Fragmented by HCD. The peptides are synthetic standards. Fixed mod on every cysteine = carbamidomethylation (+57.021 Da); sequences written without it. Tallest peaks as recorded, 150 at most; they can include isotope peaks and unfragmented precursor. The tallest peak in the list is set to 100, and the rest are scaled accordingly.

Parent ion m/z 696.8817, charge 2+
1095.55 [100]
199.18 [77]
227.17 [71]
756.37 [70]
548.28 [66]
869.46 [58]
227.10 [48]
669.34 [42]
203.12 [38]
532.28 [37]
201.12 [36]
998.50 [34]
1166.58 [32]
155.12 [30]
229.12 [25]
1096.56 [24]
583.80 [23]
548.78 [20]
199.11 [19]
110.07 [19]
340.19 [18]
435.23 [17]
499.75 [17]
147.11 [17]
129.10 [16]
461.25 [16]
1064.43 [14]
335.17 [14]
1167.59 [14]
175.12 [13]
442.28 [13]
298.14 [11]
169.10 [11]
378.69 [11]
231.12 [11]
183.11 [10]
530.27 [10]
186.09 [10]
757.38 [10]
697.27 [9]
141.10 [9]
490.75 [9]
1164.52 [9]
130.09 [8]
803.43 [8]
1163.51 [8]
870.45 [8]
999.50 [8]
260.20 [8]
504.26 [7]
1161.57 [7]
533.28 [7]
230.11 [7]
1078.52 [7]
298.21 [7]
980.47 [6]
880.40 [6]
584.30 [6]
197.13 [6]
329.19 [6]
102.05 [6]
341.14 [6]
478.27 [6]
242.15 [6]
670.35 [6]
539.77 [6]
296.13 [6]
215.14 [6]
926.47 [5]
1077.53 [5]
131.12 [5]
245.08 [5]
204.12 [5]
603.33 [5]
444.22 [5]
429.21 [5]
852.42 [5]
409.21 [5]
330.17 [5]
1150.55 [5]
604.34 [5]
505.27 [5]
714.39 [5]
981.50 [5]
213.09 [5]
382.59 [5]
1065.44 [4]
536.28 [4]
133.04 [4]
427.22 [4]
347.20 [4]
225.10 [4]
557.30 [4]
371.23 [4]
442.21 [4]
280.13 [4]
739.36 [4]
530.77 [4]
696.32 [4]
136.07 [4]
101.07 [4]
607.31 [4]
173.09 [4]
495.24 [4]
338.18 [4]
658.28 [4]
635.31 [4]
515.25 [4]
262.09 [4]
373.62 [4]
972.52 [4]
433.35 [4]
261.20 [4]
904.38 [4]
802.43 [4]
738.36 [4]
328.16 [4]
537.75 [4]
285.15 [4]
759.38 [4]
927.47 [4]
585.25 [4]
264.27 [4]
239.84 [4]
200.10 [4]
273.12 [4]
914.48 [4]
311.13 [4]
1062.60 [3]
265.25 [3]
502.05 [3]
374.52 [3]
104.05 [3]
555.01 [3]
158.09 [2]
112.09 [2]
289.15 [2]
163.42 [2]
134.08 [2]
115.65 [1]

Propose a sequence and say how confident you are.
ILAPELSHANATR (confidence 99%)

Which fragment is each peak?
175.12 (y1), 347.20 (y3), 461.25 (y4), 532.28 (y5), 669.34 (y6), 335.17 (y6++), 756.37 (y7), 378.69 (y7++), 869.46 (y8), 435.23 (y8++), 998.50 (y9), 499.75 (y9++), 1095.55 (y10), 548.28 (y10++), 1166.58 (y11), 583.80 (y11++), 227.17 (b2), 298.21 (b3), 158.09 (y1-NH3), 329.19 (y3-H2O), 330.17 (y3-NH3), 444.22 (y4-NH3), 515.25 (y5-NH3), 738.36 (y7-H2O), 852.42 (y8-NH3), 490.75 (y9-H2O++), 1077.53 (y10-H2O), 1078.52 (y10-NH3), 199.18 (a2), 141.10 (int. AP-CO), 169.10 (int. AP), 173.09 (int. AT), 183.11 (int. LS-H2O), 186.09 (int. AN), 199.11 (int. PE-CO), 201.12 (int. LS), 225.10 (int. SH), 227.10 (int. PE), 280.13 (int. APE-H2O), 296.13 (int. SHA), 298.14 (int. APE), 338.18 (int. LSH), 340.19 (int. PEL), 427.22 (int. PELS), 635.31 (int. PELSHA), 102.05 (imm E), 110.07 (imm H), 112.09 (imm R-NH3), 548.78 (y10++ isotope), 584.30 (y11++ isotope), 670.35 (y6 isotope), 757.38 (y7 isotope), 870.45 (y8 isotope), 999.50 (y9 isotope), 1096.56 (y10 isotope), 1167.59 (y11 isotope)

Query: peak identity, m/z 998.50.
Ion y9 is the peak at m/z 998.50: the last 9 residues (ELSHANATR), charge 1+.

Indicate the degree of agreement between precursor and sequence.
Calculated m/z: 696.8833; error: -2.3 ppm.